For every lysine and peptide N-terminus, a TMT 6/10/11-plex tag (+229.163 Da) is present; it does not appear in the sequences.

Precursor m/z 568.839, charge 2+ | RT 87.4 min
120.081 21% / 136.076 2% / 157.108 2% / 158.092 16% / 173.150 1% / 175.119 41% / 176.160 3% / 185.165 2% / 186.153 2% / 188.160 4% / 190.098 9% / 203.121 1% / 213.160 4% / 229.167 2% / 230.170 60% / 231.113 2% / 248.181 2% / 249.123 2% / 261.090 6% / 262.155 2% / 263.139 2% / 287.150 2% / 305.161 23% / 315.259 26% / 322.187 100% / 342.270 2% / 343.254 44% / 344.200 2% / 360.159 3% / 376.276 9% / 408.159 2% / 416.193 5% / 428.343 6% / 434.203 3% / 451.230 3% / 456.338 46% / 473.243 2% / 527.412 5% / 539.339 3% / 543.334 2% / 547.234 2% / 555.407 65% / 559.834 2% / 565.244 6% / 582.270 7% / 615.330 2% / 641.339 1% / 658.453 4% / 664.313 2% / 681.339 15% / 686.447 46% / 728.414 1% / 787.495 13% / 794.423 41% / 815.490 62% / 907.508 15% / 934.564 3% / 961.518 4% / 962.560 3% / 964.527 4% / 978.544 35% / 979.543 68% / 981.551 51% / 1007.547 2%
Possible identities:
1) IIVMEFR - firm, 99%
Chemical formula: C50[13C]4H90N11[15N]O12S; Explained intensity: 74%; Neutral mass: 1135.663 Da
Peak assignments: 175.119: y1; 322.187: y2; 451.230: y3; 582.270: y4; 681.339: y5; 794.423: y6; 343.254: b1; 456.338: b2; 555.407: b3; 686.447: b4; 815.490: b5; 962.560: b6; 157.108: y1-H2O; 158.092: y1-NH3; 305.161: y2-NH3; 434.203: y3-NH3; 565.244: y4-NH3; 664.313: y5-NH3; 315.259: a1; 428.343: a2; 527.412: a3; 658.453: a4; 787.495: a5; 934.564: a6; 559.834: p-H2O²⁺; 185.165: int(IV-CO); 213.160: int(IV); 261.090: int(ME); 344.200: int(IVM); 360.159: int(VME); 408.159: int(MEF); 473.243: int(IVME); 120.081: Imm-F; 230.170: cleaved tag

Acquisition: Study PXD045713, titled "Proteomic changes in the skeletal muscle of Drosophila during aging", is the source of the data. The sample material stems from Drosophila melanogaster. Conditions of this sample: run type: fraction series; strain: w1118; material: thorax (skeletal muscle), male; mixed conditions: age 1 week and 8 weeks; fraction: 11. Digestion was done with trypsin. Acquired on Orbitrap Fusion with HCD.